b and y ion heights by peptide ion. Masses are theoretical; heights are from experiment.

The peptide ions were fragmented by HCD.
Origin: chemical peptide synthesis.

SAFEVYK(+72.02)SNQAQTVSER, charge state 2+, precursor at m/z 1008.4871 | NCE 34
#1 {1119.5389, 47%} <y10>
#2 {918.4639, 28%} <y8>
#3 {790.4053, 21%} <y7>
#4 {435.1874, 21%} <b4>
#5 {391.1936, 28%} <y3>
#6 {306.1448, 29%} <b3>
#7 {304.1616, 19%} <y2>
#8 {175.1190, 100%} <y1>

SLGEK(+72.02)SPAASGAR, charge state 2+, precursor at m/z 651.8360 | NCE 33
#1 {1102.5487, 52%} <y11>
#2 {1045.5272, 7%} <y10>
#3 {916.4847, 45%} <y9>
#4 {913.4625, 2%} <b9>
#5 {716.3686, 87%} <y8>
#6 {674.3356, 1%} <b6>
#7 {629.3365, 100%} <y7>
#8 {608.3200, 2%} <y12 2+>
#9 {587.3035, 2%} <b5>
#10 {551.7780, 2%} <y11 2+>
#11 {532.2838, 5%} <y6>
#12 {461.2467, 7%} <y5>
#13 {458.7460, 4%} <y9 2+>
#14 {390.2096, 8%} <y4>
#15 {387.1874, 90%} <b4>
#16 {358.6879, 1%} <y8 2+>
#17 {315.1719, 5%} <y7 2+>
#18 {303.1775, 4%} <y3>
#19 {258.1448, 12%} <b3>
#20 {246.1561, 1%} <y2>
#21 {201.1234, 21%} <b2>
#22 {175.1190, 8%} <y1>

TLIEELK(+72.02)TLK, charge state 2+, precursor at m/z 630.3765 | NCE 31
#1 {1045.6140, 85%} <y8>
#2 {932.5299, 61%} <y7>
#3 {803.4873, 27%} <y6>
#4 {674.4447, 17%} <y5>
#5 {561.3607, 8%} <y4>
#6 {457.2657, 4%} <b4>
#7 {361.2445, 13%} <y3>
#8 {328.2231, 8%} <b3>
#9 {215.1390, 100%} <b2>
#10 {147.1128, 15%} <y1>

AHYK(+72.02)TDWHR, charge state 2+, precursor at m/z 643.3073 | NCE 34
#1 {1077.5112, 88%} <y7>
#2 {914.4479, 42%} <y6>
#3 {788.3574, 7%} <b6>
#4 {714.3318, 20%} <y5>
#5 {613.2841, 7%} <y4>
#6 {607.7887, 20%} <y8 2+>
#7 {572.2827, 14%} <b4>
#8 {539.2593, 3%} <y7 2+>
#9 {498.2572, 39%} <y3>
#10 {372.1666, 28%} <b3>
#11 {312.1779, 12%} <y2>
#12 {209.1033, 100%} <b2>
#13 {175.1190, 32%} <y1>

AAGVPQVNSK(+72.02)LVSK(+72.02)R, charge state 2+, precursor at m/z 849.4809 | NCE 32
#1 {1399.7904, 100%} <y11>
#2 {1302.7375, 2%} <y10>
#3 {1174.6790, 11%} <y9>
#4 {1075.6106, 18%} <y8>
#5 {961.5677, 12%} <y7>
#6 {700.3988, 39%} <y11 2+>
#7 {674.4196, 8%} <y5>
#8 {561.3355, 9%} <y4>
#9 {538.3090, 1%} <y8 2+>
#10 {524.2827, 7%} <b6>
#11 {462.2671, 13%} <y3>
#12 {299.1714, 9%} <b4>
#13 {200.1030, 39%} <b3>
#14 {175.1190, 18%} <y1>
#15 {143.0815, 10%} <b2>

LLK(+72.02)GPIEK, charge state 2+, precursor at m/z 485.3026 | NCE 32
#1 {856.5139, 21%} <y7>
#2 {823.4924, 1%} <b7>
#3 {743.4298, 100%} <y6>
#4 {694.4498, 2%} <b6>
#5 {581.3657, 1%} <b5>
#6 {543.3137, 54%} <y5>
#7 {486.2922, 32%} <y4>
#8 {428.7606, 21%} <y7 2+>
#9 {427.2915, 14%} <b3>
#10 {389.2395, 2%} <y3>
#11 {372.2185, 11%} <y6 2+>
#12 {291.1865, 1%} <b5 2+>
#13 {276.1554, 10%} <y2>
#14 {243.6497, 1%} <y4 2+>
#15 {227.1754, 22%} <b2>
#16 {147.1128, 45%} <y1>

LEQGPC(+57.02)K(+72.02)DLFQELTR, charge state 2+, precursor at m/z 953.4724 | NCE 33
#1 {1381.6780, 100%} <y10>
#2 {1221.6473, 18%} <y9>
#3 {1021.5313, 28%} <y8>
#4 {906.5043, 11%} <y7>
#5 {793.4203, 15%} <y6>
#6 {646.3519, 17%} <y5>
#7 {518.2933, 18%} <y4>
#8 {428.2140, 9%} <b4>
#9 {389.2507, 13%} <y3>
#10 {276.1666, 10%} <y2>
#11 {243.1339, 58%} <b2>
#12 {175.1190, 54%} <y1>

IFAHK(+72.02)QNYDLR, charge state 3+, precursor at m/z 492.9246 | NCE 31
#1 {1145.5698, 1%} <y8>
#2 {1008.5109, 20%} <y7>
#3 {911.4734, 2%} <b7>
#4 {808.3948, 20%} <y6>
#5 {797.4304, 2%} <b6>
#6 {682.3413, 32%} <y10 2+>
#7 {680.3362, 13%} <y5>
#8 {669.3719, 5%} <b5>
#9 {608.8071, 12%} <y9 2+>
#10 {573.2885, 44%} <y8 2+>
#11 {566.2933, 7%} <y4>
#12 {537.7720, 1%} <b8 2+>
#13 {469.2558, 5%} <b4>
#14 {456.2403, 4%} <b7 2+>
#15 {403.2299, 16%} <y3>
#16 {399.2189, 3%} <b6 2+>
#17 {340.6718, 1%} <y5 2+>
#18 {335.1896, 1%} <b5 2+>
#19 {288.2030, 100%} <y2>
#20 {283.6503, 3%} <y4 2+>
#21 {261.1598, 6%} <b2>
#22 {175.1190, 44%} <y1>

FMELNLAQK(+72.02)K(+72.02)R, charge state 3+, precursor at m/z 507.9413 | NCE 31
#1 {1001.5738, 7%} <y7>
#2 {947.4655, 1%} <b8>
#3 {887.5309, 5%} <y6>
#4 {819.4069, 1%} <b7>
#5 {774.4468, 40%} <y5>
#6 {748.3698, 12%} <b6>
#7 {703.4097, 100%} <y4>
#8 {635.2858, 23%} <b5>
#9 {575.3511, 53%} <y3>
#10 {521.2429, 5%} <b4>
#11 {444.2691, 4%} <y6 2+>
#12 {408.1588, 16%} <b3>
#13 {387.7271, 4%} <y5 2+>
#14 {375.2350, 26%} <y2>
#15 {352.2085, 11%} <y4 2+>
#16 {288.1792, 4%} <y3 2+>
#17 {279.1162, 16%} <b2>
#18 {175.1190, 44%} <y1>

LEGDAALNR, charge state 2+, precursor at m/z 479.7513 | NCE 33
#1 {845.4112, 37%} <y8>
#2 {716.3686, 100%} <y7>
#3 {670.3406, 1%} <b7>
#4 {659.3471, 8%} <y6>
#5 {557.2566, 1%} <b6>
#6 {544.3202, 45%} <y5>
#7 {486.2195, 1%} <b5>
#8 {473.2831, 16%} <y4>
#9 {415.1823, 1%} <b4>
#10 {402.2459, 10%} <y3>
#11 {300.1554, 2%} <b3>
#12 {289.1619, 5%} <y2>
#13 {272.6637, 1%} <y5 2+>
#14 {243.1339, 21%} <b2>
#15 {175.1190, 12%} <y1>

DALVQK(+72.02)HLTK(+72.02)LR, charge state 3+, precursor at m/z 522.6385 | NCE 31
#1 {1266.7528, 1%} <y9>
#2 {1167.6844, 2%} <y8>
#3 {1039.6259, 20%} <y7>
#4 {839.5098, 44%} <y6>
#5 {725.9407, 3%} <y11 2+>
#6 {702.4509, 23%} <y5>
#7 {690.4221, 60%} <y10 2+>
#8 {639.8563, 1%} <b10 2+>
#9 {633.8801, 100%} <y9 2+>
#10 {589.3668, 41%} <y4>
#11 {584.3458, 22%} <y8 2+>
#12 {520.3166, 55%} <y7 2+>
#13 {488.3191, 21%} <y3>
#14 {420.2585, 22%} <y6 2+>
#15 {399.2238, 2%} <b4>
#16 {351.7291, 1%} <y5 2+>
#17 {300.1554, 38%} <b3>
#18 {295.1870, 1%} <y4 2+>
#19 {288.2030, 14%} <y2>
#20 {187.0713, 74%} <b2>
#21 {175.1190, 46%} <y1>

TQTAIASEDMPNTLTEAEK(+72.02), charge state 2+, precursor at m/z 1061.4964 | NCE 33
#1 {1607.7104, 58%} <y14>
#2 {1536.6733, 54%} <y13>
#3 {402.1983, 37%} <b4>
#4 {331.1612, 35%} <b3>
#5 {230.1135, 100%} <b2>

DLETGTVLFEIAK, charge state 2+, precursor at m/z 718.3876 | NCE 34
#1 {1207.6569, 18%} <y11>
#2 {1078.6143, 57%} <y10>
#3 {977.5666, 43%} <y9>
#4 {920.5452, 16%} <y8>
#5 {829.4302, 8%} <b8>
#6 {819.4974, 21%} <y7>
#7 {720.4291, 61%} <y6>
#8 {607.3450, 40%} <y5>
#9 {460.2766, 20%} <y4>
#10 {358.1609, 18%} <b3>
#11 {331.2340, 19%} <y3>
#12 {229.1183, 100%} <b2>
#13 {218.1499, 29%} <y2>
#14 {147.1128, 34%} <y1>

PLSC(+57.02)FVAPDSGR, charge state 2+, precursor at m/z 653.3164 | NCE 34
#1 {1208.5729, 5%} <y11>
#2 {1095.4888, 29%} <y10>
#3 {1008.4567, 8%} <y9>
#4 {987.4604, 7%} <b9>
#5 {848.4261, 13%} <y8>
#6 {701.3577, 15%} <y7>
#7 {605.2752, 4%} <b5>
#8 {602.2892, 19%} <y6>
#9 {531.2521, 13%} <y5>
#10 {458.2068, 11%} <b4>
#11 {434.1994, 7%} <y4>
#12 {319.1725, 17%} <y3>
#13 {298.1761, 12%} <b3>
#14 {211.1441, 9%} <b2>
#15 {175.1190, 100%} <y1>